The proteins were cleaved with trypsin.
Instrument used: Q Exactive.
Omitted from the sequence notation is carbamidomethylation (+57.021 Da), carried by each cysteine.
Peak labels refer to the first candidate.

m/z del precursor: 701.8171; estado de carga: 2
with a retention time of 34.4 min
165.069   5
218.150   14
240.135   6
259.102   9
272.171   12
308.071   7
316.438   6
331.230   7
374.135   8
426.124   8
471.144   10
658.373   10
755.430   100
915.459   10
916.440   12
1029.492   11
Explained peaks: y7 = 755.43; y2 = 218.15; y9 = 1029.49; b5-NH3 = 471.14; y6 = 658.37; y8 = 915.46; b3 = 259.10; b4 = 374.14; y3 = 331.23
Interpretation: SGNDNCPPETLAK (99%)
Modifications: only the fixed ones | Elemental formula: C56H91N17O23S | Precursor mass error: +0.1 ppm | Bond coverage: 7 of 12 | Observed mass: 1401.620 Da